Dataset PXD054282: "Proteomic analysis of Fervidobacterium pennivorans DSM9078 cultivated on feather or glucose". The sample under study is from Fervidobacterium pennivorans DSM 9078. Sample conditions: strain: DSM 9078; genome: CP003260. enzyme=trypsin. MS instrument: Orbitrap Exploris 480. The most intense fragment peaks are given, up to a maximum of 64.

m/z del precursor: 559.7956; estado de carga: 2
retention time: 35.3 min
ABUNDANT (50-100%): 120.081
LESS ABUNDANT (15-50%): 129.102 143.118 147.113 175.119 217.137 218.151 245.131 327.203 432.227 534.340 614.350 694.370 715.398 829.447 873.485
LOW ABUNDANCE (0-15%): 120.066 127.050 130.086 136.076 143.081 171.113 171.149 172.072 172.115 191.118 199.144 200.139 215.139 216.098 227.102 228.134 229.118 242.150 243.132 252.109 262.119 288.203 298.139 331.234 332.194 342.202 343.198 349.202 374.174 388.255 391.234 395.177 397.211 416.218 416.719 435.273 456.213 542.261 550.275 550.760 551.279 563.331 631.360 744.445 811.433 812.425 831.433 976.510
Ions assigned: 120.081 is F immonium, 129.102 is y1-H2O, 130.086 is y1-NH3, 143.081 is b2, 147.113 is y1, 200.139 is y2-H2O, 218.151 is y2, 242.150 is int(AVA), 298.139 is int(PEA), 388.255 is y4, 397.211 is int(PEAV), 551.279 is precursor-NH3^2, 614.350 is y6, 715.398 is y7, 811.433 is y8-H2O, 829.447 is y8, 976.510 is y9
Best hit: AAFNTPEAVAK
Chance of being right: 99%
Alternatives: none
Modified residues: none
Theoretical neutral mass: 1117.5768 Da
Precursor error: -0.1 ppm
Matched intensity: 38%
Backbone bonds with an ion: 7 of 10
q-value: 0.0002
Protein's organism: Fervidobacterium pennivorans
Measured neutral mass: 1117.577 Da